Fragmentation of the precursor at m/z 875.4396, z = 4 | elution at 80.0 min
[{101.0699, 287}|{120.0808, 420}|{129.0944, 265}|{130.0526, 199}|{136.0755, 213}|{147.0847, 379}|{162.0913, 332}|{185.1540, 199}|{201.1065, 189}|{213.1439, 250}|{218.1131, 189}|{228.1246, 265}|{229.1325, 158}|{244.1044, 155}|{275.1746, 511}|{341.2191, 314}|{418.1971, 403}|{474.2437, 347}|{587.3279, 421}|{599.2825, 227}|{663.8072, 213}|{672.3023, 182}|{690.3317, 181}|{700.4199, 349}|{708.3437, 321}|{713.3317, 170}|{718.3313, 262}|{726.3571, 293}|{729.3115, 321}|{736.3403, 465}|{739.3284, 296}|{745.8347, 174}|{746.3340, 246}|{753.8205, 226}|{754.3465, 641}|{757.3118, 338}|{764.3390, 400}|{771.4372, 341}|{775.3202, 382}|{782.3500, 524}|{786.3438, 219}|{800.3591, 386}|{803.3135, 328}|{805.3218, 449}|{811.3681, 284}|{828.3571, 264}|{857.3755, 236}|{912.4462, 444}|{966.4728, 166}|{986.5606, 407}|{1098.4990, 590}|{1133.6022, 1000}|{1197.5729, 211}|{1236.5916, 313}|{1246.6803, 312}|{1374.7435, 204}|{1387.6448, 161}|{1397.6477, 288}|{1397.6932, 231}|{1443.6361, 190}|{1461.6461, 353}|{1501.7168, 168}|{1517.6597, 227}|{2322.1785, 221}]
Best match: IVQPEATDDEVEAAISDVGGQQIFSQALLNANR (90%)
Monoisotopic mass: 3497.7274 Da
Error: +0.5 ppm
Bonds covered: 11 of 32
Neutral mass: 3497.729 Da
Ion assignments: 1133.6022 y10; 1098.4990 b10; 587.3279 y5; 120.0808 immonium F; 700.4199 y6; 474.2437 y4; 771.4372 y7; 341.2191 b3; 1246.6803 y11; 1397.6477 b13; 101.0699 immonium Q; 1197.5729 b11; 1374.7435 y12

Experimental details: Digestion protease: trypsin.